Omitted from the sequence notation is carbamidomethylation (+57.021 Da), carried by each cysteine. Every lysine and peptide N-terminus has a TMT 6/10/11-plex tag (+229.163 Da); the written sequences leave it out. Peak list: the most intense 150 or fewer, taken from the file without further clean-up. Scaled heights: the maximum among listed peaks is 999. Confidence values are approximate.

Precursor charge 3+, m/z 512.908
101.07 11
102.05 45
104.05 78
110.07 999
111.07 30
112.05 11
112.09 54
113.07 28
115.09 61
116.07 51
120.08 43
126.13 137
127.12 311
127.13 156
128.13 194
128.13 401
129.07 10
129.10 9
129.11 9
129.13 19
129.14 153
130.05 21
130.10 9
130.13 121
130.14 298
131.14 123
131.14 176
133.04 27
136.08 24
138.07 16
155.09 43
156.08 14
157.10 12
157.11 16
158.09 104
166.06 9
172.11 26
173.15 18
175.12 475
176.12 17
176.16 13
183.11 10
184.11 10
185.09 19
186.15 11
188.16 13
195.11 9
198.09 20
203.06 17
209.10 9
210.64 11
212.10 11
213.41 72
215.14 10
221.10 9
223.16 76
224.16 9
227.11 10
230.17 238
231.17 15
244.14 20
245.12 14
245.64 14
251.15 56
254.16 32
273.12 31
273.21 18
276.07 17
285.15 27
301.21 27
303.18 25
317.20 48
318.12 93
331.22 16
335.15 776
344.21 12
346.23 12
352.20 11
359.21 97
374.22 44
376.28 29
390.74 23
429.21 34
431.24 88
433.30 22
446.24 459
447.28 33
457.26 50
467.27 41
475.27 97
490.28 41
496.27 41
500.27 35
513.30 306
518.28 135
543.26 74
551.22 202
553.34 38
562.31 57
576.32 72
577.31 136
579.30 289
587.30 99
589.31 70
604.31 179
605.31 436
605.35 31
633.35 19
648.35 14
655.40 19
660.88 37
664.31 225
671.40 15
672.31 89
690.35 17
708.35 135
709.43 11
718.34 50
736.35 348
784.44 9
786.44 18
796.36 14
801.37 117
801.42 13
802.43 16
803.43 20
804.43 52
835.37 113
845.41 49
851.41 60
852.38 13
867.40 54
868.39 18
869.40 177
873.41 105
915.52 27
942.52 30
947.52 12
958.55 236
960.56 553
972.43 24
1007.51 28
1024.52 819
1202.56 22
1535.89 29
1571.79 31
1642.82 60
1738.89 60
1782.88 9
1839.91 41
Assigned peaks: y1 175.12 | y2 335.15 | y4 551.22 | y5 664.31 | y6 801.37 | b1 317.20 | b2 431.24 | b3 518.28 | b4 605.31 | b5 736.35 | b6 873.41 | b9 1202.56 | y1-H2O 157.11 | y1-NH3 158.09 | y2-NH3 318.12 | b3-H2O 500.27 | b4-H2O 587.30 | b5-H2O 718.34 | a3 490.28 | a4 577.31 | a5 708.35 | a6 845.41 | internal IT 215.14 | internal HI-CO 223.16 | internal HI 251.15 | internal DC 276.07 | internal HIT 352.20 | immonium M 104.05 | immonium H 110.07 | immonium R-NH3 112.09 | immonium R 129.11 | immonium C(cam) 133.04 | tag ion 230.17 | reporter ion 126.13 | reporter ion 127.12 | reporter ion 127.13 | reporter ion 128.13 | reporter ion 128.13 | reporter ion 129.13 | reporter ion 129.14 | reporter ion 130.13 | reporter ion 130.14 | reporter ion 131.14 | reporter ion 131.14 | immonium H isotope 111.07 | y1 isotope 176.12 | internal HI-CO isotope 224.16 | tag ion isotope 231.17
ID: SNSSMHITDCR
Probability: 0.99
Also possible: none close
Mods: only the fixed ones
Elemental formula: C57[13C]4H102N19[15N]O22S2
Theoretical neutral mass: 1535.7024 Da
Cleavages seen: 9 of 10
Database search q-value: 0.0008
Protein match: Ribonuclease pancreatic (RNASE1, P07998)
Measured neutral mass: 1535.702 Da

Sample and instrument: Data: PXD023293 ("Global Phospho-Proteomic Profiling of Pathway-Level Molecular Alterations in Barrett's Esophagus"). Sampled organism(s): Homo sapiens. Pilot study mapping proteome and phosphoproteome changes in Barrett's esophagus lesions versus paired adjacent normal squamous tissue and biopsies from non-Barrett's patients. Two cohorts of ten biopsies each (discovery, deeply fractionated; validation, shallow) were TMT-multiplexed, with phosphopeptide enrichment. Sample conditions: material: esophageal biopsy; multiplexed: Barrett's esophagus, paired adjacent normal and non-Barrett's control biopsies. Enzymatic digestion was performed using trypsin. Instrument | Q Exactive HF-X. Multiply charged fragments may be listed at their singly charged m/z, since the data were charge-deconvoluted.